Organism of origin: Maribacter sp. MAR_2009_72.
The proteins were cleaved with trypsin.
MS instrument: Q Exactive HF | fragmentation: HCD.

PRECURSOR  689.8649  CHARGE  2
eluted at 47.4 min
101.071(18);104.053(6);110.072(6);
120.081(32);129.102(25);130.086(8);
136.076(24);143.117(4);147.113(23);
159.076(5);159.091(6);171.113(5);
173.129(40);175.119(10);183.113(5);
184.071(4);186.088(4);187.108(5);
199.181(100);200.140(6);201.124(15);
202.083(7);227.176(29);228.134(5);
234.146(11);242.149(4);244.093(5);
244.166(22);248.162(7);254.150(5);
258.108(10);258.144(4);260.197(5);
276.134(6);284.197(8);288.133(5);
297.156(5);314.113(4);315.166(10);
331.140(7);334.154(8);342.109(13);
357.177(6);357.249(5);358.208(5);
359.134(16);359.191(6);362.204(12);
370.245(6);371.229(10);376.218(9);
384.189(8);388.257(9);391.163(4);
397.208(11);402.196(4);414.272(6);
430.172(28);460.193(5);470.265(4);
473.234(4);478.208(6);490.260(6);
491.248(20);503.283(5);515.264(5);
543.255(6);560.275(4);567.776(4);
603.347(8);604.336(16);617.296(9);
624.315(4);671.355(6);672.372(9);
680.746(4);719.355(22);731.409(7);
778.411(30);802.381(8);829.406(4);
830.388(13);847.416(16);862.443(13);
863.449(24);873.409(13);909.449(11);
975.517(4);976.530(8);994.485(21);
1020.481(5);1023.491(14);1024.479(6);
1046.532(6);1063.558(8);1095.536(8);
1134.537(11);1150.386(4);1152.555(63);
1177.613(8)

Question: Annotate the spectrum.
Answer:
y1 147.113
y2 248.162
y3 376.218
y4 491.248
y5 604.336
y6 719.355
y7 847.416
y8 994.485
y9 1095.536
y10 1152.555
b2 227.176
b3 284.197
y1-H2O 129.102
y1-NH3 130.086
y3-H2O 358.208
y3-NH3 359.191
y4-H2O 473.234
y7-H2O 829.406
y7-NH3 830.388
y10-H2O 1134.537
y10-H2O++ 567.776
y11-H2O++ 624.315
a2 199.181
internal QDI 357.177
internal FQD 391.163
immonium Q 101.071
immonium F 120.081

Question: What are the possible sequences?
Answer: IIGTFQDIDQTK
Estimated confidence: almost certain, 99%
Another precursor seems to contribute: SLNSLMQLQSQK (2+, m/z 688.87): b2 201.124, b3 315.166, y3 362.204, b4 402.196, y4 490.260, y5 603.347, y6 731.409, y7 862.443